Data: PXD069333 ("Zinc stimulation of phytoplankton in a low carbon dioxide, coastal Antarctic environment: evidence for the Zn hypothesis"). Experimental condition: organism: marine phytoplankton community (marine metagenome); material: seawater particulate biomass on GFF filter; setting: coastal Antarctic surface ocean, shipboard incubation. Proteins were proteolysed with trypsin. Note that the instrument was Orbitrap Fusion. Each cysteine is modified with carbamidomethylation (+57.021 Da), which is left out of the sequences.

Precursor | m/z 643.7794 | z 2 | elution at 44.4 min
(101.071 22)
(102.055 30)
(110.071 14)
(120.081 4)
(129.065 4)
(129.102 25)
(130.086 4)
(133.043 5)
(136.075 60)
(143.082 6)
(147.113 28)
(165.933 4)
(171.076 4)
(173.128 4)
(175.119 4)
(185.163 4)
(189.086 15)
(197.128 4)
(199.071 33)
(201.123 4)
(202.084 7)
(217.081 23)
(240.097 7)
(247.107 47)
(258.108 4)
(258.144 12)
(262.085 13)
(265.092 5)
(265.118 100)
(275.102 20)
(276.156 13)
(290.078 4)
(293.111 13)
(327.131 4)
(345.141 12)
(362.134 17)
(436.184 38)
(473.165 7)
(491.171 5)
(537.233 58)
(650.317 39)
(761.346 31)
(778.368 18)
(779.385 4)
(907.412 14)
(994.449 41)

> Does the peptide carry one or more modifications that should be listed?
None.

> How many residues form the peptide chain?
The peptide has 10 residues.

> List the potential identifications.
EYSEQLTCEK [firm, 99%]

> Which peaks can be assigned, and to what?
147.113 y1, 276.156 y2, 436.184 y3, 537.233 y4, 650.317 y5, 778.368 y6, 907.412 y7, 994.449 y8, 293.111 b2, 129.102 y1-H2O, 130.086 y1-NH3, 258.144 y2-H2O, 761.346 y6-NH3, 275.102 b2-H2O, 362.134 b3-H2O, 491.171 b4-H2O, 102.055 a1, 265.118 a2, 189.086 internal-SE-CO, 199.071 internal-SE-H2O, 217.081 internal-SE, 240.097 internal-EQ-H2O, 258.108 internal-EQ, 262.085 internal-TC, 290.078 internal-CE, 327.131 internal-SEQ-H2O, 345.141 internal-SEQ, 101.071 Q immonium, 133.043 C(cam) immonium, 136.075 Y immonium

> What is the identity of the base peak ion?
The peak at m/z 265.118 comes from a2, that is, the first 2 residues (EY), charge 1+, minus CO.

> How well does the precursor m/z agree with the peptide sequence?
The m/z should be 643.7821 in theory, so the error is -4.2 ppm.

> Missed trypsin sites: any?
It has none.